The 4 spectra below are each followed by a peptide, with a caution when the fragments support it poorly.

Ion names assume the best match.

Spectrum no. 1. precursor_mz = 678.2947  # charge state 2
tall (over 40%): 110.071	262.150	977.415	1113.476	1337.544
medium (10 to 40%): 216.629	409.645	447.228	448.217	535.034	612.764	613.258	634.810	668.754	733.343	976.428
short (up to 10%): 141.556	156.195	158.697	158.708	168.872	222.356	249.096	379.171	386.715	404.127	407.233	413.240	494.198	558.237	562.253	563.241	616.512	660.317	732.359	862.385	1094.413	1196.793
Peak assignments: y3 = 379.171, y4 = 494.198, b6 = 733.343, b7 = 862.385, b8 = 977.415
Possible sequences:
1. ELRKCCEDGM(+15.99)R (prob. 50%)

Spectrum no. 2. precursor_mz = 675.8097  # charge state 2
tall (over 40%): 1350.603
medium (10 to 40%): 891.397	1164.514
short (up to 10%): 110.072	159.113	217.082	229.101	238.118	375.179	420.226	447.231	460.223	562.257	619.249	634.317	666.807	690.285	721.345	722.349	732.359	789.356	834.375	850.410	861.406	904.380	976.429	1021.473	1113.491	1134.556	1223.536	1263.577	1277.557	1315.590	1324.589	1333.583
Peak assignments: b2 = 217.082, y6 = 634.317, precursor-H2O++ = 666.807, y7 = 721.345, y10 = 1021.473, y11 = 1134.556, y12 = 1263.577
Possible sequences:
1. SELGN(+0.98)QSPSTSSR (prob. 55%)
2. SELGNQ(+0.98)SPSTSSR (prob. 20%)

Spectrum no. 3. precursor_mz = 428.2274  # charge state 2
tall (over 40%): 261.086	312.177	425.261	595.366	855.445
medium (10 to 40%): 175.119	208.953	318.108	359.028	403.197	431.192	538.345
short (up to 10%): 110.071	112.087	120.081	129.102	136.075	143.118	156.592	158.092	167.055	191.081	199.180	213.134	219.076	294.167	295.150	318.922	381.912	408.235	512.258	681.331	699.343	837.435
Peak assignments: Imm-H = 110.071, Imm-R-NH3 = 112.087, Imm-Y = 136.075, y1-NH3 = 158.092, y1 = 175.119, b2 = 261.086, y2-H2O = 294.167, y2-NH3 = 295.150, y2 = 312.177, b3 = 318.108, a4 = 403.197, y3-NH3 = 408.235, y3 = 425.261, b4 = 431.192, y4 = 538.345, y5 = 595.366, b6 = 681.331, precursor = 855.445
Possible sequences:
1. YN(-17.03)GLIHR (prob. 70%)

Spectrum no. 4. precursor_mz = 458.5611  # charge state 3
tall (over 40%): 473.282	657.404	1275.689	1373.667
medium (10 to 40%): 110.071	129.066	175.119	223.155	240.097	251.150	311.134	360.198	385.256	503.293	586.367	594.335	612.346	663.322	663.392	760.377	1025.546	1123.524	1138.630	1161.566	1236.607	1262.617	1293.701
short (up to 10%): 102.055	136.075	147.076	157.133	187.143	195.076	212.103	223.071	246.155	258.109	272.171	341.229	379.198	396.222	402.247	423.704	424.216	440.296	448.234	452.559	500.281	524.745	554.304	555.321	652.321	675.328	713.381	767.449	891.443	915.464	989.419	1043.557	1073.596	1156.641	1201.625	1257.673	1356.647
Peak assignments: Imm-H = 110.071, y1 = 175.119, a2 = 223.155, b2 = 251.150, y2 = 272.171, y3 = 385.256, precursor-H2O+++ = 452.559, y4 = 500.281, b8-H3PO4 = 891.443, b8 = 989.419, y9-H3PO4 = 1025.546, y9 = 1123.524, y10-H3PO4 = 1138.630, y10 = 1236.607, precursor = 1373.667
Possible sequences:
1. HLS(+79.97)RSNVDIPR (prob. 50%)
2. HLSRS(+79.97)NVDIPR (prob. 45%)

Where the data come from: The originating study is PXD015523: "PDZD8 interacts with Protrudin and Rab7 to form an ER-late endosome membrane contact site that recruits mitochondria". Sample origin: Homo sapiens. The study identifies interaction partners of the ER protein PDZD8 and of Protrudin (ZFYVE27) to characterise an ER–late endosome membrane contact site. Endogenous proteins were immunoprecipitated from crosslinked HCT116 cells with anti-PDZD8 or anti-Protrudin antibodies, or without antibody as control, in three biological replicates each, and analysed by label-free mass spectrometry. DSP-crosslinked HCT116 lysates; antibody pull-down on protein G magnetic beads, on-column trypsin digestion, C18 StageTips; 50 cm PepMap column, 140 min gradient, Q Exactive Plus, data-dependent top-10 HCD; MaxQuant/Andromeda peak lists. Enzyme: trypsin. Tandem mass spectra were obtained on Q Exactive Plus. Where isotope peaks gave a fragment's charge, it was converted to its singly charged m/z.